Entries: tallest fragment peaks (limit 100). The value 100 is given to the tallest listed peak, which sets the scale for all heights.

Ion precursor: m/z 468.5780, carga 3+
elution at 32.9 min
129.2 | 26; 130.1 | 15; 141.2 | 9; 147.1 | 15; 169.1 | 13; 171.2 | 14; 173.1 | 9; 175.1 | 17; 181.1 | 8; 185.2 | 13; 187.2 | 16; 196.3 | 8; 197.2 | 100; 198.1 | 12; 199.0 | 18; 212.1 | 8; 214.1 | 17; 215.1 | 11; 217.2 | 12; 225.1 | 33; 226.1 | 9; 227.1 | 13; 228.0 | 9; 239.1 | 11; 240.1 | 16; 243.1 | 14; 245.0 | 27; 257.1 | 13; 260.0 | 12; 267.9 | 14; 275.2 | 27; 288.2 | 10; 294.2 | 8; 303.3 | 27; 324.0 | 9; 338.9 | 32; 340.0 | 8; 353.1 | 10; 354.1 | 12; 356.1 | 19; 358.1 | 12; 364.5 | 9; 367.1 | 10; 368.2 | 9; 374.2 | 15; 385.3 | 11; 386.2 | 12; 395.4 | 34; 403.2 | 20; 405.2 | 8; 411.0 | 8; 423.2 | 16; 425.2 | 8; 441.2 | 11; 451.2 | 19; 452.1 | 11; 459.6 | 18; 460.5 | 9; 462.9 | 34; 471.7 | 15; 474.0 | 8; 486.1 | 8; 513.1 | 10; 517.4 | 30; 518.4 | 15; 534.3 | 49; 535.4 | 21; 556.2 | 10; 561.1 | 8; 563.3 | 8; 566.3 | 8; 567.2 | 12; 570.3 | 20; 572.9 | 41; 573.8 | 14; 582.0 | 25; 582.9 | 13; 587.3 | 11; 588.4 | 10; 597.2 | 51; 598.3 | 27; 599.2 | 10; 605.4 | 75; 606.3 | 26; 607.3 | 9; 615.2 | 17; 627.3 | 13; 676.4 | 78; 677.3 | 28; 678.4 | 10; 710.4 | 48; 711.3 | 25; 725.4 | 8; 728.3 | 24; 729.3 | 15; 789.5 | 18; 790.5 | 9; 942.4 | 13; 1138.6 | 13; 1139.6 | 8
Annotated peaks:
147.1	y1
225.1	b2-17
275.2	y2
303.3	y5^2+
338.9	y6^2+
385.3	y3-18
395.4	y7^2+
403.2	y3
462.9	p-18^3+
486.1	b4
517.4	y9^2+
534.3	y4
535.4	y4 13C
572.9	y10-18^2+
582.0	y10^2+
597.2	b5-18
605.4	y5
606.3	y5 13C
615.2	b5
676.4	y6
677.3	y6 13C
710.4	b6-18
711.3	b6-18 13C
728.3	b6
729.3	b6 13C
789.5	y7
790.5	y7 13C
First choice: QLEDELAAMQKK (99%)
Elemental formula: C59H102N16O21S; Theoretical neutral mass: 1402.7126 Da; Precursor mass error: -0.3 ppm; Cleavages seen: 10 of 11; From protein: Tropomyosin alpha-3 chain (TPM3, P06753); Taxon: Homo sapiens; Precursor neutral mass: 1402.712 Da; Residues the ladder does not order: Q1-L2

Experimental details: Sample species: Homo sapiens. Sample conditions: material: skeletal muscle biopsy; clinical group: healthy (no neuromuscular disorder); extract: whole tissue protein lysate, tryptic digest. Protein cleavage by trypsin. Fragmentation by HCD; spectra measured on Orbitrap Fusion Lumos. Expect fragment mass errors of up to 0.5 m/z.